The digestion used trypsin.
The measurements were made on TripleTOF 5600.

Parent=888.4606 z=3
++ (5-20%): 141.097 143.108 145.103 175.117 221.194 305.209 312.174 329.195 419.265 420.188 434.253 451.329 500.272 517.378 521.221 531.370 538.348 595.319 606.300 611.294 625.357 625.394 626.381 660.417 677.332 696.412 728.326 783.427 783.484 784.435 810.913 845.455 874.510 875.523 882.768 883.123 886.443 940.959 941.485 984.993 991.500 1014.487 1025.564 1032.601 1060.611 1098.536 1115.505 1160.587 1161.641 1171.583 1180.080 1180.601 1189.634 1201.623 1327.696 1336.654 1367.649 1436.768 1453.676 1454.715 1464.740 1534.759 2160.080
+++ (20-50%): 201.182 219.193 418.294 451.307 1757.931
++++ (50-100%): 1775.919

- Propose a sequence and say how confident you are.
  (itraq8)-LVEREEEFQSSNQSASSK(itraq8) (99%)

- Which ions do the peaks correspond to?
  305.21 cleaved tag; 418.29 b1; 538.35 y2; 595.32 b7^2; 625.39 y3; 696.41 y4; 810.91 b11-H2O^2; 940.96 b13^2; 1025.56 y7; 1032.60 a6; 1060.61 b6; 1098.54 b17-NH3^2; 1161.64 a7; 1189.63 b7; 1327.70 y10; 1436.77 a9; 1464.74 b9; 1534.76 b10-NH3